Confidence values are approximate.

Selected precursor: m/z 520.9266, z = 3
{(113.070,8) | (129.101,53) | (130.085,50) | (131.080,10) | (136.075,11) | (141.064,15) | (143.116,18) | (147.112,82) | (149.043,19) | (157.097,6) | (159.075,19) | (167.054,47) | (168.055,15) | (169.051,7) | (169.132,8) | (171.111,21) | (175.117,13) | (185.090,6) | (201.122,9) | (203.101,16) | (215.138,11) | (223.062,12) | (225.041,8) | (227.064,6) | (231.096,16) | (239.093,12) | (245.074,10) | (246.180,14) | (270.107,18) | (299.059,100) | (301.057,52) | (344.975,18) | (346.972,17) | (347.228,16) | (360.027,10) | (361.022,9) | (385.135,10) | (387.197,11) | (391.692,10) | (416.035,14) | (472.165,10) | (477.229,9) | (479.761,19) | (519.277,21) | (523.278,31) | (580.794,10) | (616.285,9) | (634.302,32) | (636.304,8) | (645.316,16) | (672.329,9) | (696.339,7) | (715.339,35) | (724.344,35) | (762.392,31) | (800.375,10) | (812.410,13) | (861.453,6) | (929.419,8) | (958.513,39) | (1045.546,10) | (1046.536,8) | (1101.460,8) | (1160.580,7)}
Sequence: IGTEDSPVKDGDTVK
P(correct): 99%
Alternatives: nothing close
PTMs: none
Formula: C65H109N17O27
Theoretical neutral mass: 1559.7679 Da
Error: -6.3 ppm
Share of listed intensity explained: 57%
Backbone bonds with an ion: 13 of 14
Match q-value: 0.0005
Protein match: MoaD/ThiS family protein (NITMOv2_1868, A0A0K2GBG1)
Protein positions: 61-75
Taxon: Nitrospira moscoviensis
Neutral mass: 1559.758 Da
Interpreted peaks: {"129.10": "y1-H2O", "130.09": "y1-NH3", "131.08": "int GT-CO", "141.06": "int GT-H2O", "143.12": "a2", "147.11": "y1", "157.10": "int SP-CO", "159.08": "int GT", "171.11": "b2", "185.09": "int SP", "201.12": "int TV", "203.10": "int TE-CO", "227.06": "int ED-H2O", "231.10": "int TE", "245.07": "int ED", "246.18": "y2", "347.23": "y3", "479.76": "y9^2+", "519.28": "y5", "523.28": "y10^2+", "580.79": "y11^2+", "616.29": "y6-H2O", "634.30": "y6", "636.30": "y12-H2O^2+", "645.32": "y12^2+", "715.34": "y14-H2O^2+", "724.34": "y14^2+", "762.39": "y7", "861.45": "y8", "958.51": "y9", "1045.55": "y10", "1160.58": "y11"}

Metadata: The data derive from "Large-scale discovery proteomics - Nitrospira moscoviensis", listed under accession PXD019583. The sample was prepared from Nitrospira moscoviensis. Recorded for this sample: run type: fraction series; strain: M-1; genome: NZ_CP011801.1; material: cells; medium: NOB mineral salts medium with nitrite; setting: membrane bioreactor, steady state; extract: soluble protein fraction, high pH reversed-phase fractionated; fraction: high pH fraction 1. The peptides result from digestion with trypsin. The experiment used Q Exactive as its mass spectrometer.